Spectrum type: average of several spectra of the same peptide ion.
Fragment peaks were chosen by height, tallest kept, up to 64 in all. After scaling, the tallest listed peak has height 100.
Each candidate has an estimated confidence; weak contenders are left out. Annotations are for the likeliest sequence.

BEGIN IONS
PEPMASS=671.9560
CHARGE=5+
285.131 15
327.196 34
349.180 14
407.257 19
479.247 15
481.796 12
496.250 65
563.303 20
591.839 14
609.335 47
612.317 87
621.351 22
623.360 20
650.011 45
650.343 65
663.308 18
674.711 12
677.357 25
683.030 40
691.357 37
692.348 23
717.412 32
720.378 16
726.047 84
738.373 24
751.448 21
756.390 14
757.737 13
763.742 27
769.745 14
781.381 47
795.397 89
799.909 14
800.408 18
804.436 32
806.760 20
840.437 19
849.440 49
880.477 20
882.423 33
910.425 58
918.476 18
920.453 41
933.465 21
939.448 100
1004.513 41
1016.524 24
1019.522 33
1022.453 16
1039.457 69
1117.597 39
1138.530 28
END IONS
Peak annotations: 285.131 b2; 349.180 y3; 479.247 internal-HLVE; 496.250 y4; 609.335 y5; 612.317 b17(3+); 623.360 b5; 650.011 b18(3+); 650.343 b18(3+) isotope; 677.357 b12(2+); 683.030 b19(3+); 720.378 y6-H2O; 726.047 b20(3+); 738.373 y6; 751.448 b6; 756.390 b14(2+); 763.742 b21(3+); 795.397 y7; 799.909 b15(2+); 800.408 b15(2+) isotope; 840.437 b16-H2O(2+); 849.440 b16(2+); 882.423 y8; 939.448 y9
Best hit: HFKPIKPLGYGDTGSVHLVELQGSGELFAMK (prob. 0.99)
Intensity explained: 55% | Backbone bonds with an ion: 19 of 30 | Residues whose order the peaks leave open: H1-F2, K3-I5, P7-D12, T13-G14, A29-K31

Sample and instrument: The sample under study is from Zea mays. Acquired with CID fragmentation.